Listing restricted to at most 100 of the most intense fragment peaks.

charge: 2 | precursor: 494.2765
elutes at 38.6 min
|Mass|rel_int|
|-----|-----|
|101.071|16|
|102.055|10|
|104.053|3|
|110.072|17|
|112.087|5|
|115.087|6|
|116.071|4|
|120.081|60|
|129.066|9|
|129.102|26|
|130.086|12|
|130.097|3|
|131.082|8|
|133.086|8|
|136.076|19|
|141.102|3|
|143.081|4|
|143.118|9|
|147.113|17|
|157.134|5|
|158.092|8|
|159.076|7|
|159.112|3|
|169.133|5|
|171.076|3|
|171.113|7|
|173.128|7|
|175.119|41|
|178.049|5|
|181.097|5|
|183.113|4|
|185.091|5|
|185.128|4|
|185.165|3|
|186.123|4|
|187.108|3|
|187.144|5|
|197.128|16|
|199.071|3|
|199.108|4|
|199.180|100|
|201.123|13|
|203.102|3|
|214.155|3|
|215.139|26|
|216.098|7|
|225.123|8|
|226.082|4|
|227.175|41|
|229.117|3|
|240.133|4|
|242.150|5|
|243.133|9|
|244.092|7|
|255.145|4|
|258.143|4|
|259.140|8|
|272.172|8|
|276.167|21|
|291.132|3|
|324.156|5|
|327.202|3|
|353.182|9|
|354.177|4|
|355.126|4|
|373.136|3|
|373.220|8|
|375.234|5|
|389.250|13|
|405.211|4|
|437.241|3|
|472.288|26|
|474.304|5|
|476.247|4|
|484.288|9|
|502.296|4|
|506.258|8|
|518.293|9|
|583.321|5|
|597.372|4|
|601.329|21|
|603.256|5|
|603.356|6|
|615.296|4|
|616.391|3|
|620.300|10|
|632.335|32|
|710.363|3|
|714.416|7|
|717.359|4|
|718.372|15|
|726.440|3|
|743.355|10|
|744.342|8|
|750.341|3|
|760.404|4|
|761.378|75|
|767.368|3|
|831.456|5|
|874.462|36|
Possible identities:
- ILENELTR | 99%
Modifications: none
Mass error: -1.2 ppm
Intensity explained: 38%
Organism: Drosophila melanogaster
Measured neutral mass: 986.538 Da
Residues whose order the peaks leave open: none
Ions assigned:
m/z 175.12: y1
m/z 276.17: y2
m/z 389.25: y3
m/z 518.29: y4
m/z 632.34: y5
m/z 761.38: y6
m/z 874.46: y7
m/z 227.18: b2
m/z 158.09: y1-NH3
m/z 259.14: y2-NH3
m/z 199.18: a2
m/z 355.13: ENE-H2O internal
m/z 373.14: ENE internal
m/z 102.06: immonium E
m/z 112.09: immonium R-NH3

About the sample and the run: Origin (species): Drosophila melanogaster. Proteolysis: trypsin. Fragmentation by HCD; spectra measured on Q Exactive.